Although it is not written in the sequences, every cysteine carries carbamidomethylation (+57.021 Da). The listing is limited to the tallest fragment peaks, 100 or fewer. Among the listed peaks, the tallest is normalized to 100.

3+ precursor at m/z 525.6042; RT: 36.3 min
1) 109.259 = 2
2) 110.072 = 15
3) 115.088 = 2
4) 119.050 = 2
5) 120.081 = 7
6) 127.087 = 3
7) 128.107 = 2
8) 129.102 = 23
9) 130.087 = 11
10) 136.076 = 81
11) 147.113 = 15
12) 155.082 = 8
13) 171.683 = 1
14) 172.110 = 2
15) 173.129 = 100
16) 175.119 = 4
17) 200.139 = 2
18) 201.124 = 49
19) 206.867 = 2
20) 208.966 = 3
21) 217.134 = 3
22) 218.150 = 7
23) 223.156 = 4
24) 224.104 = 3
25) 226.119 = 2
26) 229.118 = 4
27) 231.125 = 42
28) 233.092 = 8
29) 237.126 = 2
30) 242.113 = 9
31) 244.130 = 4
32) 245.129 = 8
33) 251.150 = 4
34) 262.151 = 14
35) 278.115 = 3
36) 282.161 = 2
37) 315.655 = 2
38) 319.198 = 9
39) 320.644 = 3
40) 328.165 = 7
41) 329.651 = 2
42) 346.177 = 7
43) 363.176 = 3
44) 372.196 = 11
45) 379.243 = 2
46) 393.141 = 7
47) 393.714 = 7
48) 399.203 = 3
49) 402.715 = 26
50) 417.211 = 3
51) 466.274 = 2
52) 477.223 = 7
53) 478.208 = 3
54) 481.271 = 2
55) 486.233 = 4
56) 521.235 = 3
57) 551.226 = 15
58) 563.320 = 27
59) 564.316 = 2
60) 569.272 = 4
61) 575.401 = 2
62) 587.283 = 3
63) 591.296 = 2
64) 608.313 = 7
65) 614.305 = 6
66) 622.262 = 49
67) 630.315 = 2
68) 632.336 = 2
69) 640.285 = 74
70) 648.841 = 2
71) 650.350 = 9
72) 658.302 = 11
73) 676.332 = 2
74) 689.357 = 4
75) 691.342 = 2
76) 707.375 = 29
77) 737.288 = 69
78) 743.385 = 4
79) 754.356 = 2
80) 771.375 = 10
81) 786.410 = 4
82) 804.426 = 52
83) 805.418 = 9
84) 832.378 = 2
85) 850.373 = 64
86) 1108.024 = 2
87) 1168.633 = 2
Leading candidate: YNDKHIPGSPFTAK
Confidence in the match: 99%
Modifications: none
Bond coverage: 12 of 13
Protein's organism: Homo sapiens
Observed mass: 1573.791 Da
Order not fixed by the main ion series: Y1-N2
Peak labels: 110.07 is immonium H, 120.08 is immonium F, 127.09 is int(PG-CO), 129.10 is y1-H2O, 130.09 is y1-NH3, 136.08 is immonium Y, 147.11 is y1, 155.08 is int(PG), 200.14 is y2-H2O, 201.12 is y2-NH3, 217.13 is int(PF-CO), 218.15 is y2, 223.16 is int(HI-CO), 224.10 is int(PGS-H2O), 242.11 is int(PGS), 244.13 is int(DK), 245.13 is int(PF), 251.15 is int(HI), 278.12 is b2, 282.16 is y5++, 319.20 is y3, 320.64 is b5-H2O++, 328.17 is int(PFT-H2O), 329.65 is b5++, 346.18 is int(PFT), 379.24 is int(KHI), 393.14 is b3, 393.71 is y8-H2O++, 402.72 is y8++, 417.21 is int(PFTA), 466.27 is y4, 486.23 is int(PGSPF), 521.24 is b4, 563.32 is y5, 587.28 is int(PGSPFT), 632.34 is y6-H2O, 640.29 is b5-H2O, 650.35 is y6, 658.30 is b5, 689.36 is y7-H2O, 707.38 is y7, 743.39 is a6, 754.36 is b6-NH3, 771.38 is b6, 786.41 is y8-H2O, 804.43 is y8
Probably mixed in: SLLDACESR/2 at m/z 525.75, with 175.12 is y1, 262.15 is y2, 551.23 is y4, 622.26 is y5, 737.29 is y6, 850.37 is y7

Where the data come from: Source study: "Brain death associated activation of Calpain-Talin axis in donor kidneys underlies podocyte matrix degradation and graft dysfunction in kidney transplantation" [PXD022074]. Sample origin: Homo sapiens. The sample: run type: fraction series; material: kidney cortex biopsy, pooled; fraction: gel slice 04. Digestion protease: trypsin. The measurements were made on Q Exactive HF.